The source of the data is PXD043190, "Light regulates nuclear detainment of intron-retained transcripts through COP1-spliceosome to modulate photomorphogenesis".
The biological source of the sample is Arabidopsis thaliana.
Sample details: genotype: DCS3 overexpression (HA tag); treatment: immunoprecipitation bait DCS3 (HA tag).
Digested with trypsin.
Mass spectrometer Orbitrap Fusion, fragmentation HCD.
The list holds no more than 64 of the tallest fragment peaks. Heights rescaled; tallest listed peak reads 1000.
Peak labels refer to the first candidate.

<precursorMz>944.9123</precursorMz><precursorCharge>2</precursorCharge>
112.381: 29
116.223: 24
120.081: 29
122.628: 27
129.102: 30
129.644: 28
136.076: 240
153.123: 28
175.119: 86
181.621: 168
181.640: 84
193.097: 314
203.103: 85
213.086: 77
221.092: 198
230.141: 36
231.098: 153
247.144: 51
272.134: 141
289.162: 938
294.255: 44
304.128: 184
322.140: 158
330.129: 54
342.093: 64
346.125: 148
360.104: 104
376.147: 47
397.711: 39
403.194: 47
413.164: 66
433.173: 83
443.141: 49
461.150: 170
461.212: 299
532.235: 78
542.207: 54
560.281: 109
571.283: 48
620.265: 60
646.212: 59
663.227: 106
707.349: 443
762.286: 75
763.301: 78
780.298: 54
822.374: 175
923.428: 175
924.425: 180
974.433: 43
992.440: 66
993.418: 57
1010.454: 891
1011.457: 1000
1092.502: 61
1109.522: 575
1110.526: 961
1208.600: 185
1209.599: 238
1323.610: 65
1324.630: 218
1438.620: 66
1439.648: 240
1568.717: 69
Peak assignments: {"imm(F)": 120.081, "imm(Y)": 136.076, "y1": 175.119, "a2": 193.097, "int TE-CO": 203.103, "int TE-H2O": 213.086, "b2": 221.092, "int TE": 231.098, "int FV": 247.144, "y2-NH3": 272.134, "y2": 289.162, "b3-H2O": 304.128, "b3": 322.140, "int DDV": 330.129, "int EDD-H2O": 342.093, "int TED": 346.125, "int EDD": 360.104, "b4-H2O": 433.173, "int TEDD": 461.150, "y4": 461.212, "y5": 560.281, "b6-H2O": 663.227, "y6": 707.349, "b7-H2O": 762.286, "b7": 780.298, "y7": 822.374, "y8": 923.428, "y8 isotope": 924.425, "y9-H2O": 992.440, "y9-NH3": 993.418, "y9": 1010.454, "y9 isotope": 1011.457, "y10-NH3": 1092.502, "y10": 1109.522, "y11": 1208.600, "y11 isotope": 1209.599, "y12": 1323.610}
Possible identities:
1. GYTEDDVVSTDFVGDNR: confident, 99%
Modifications: none
Precursor error: -1.2 ppm
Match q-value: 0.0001
Termini: one end was not made by the enzyme
Order not fixed by the main ion series: G1-Y2, E4-D5, G14-D15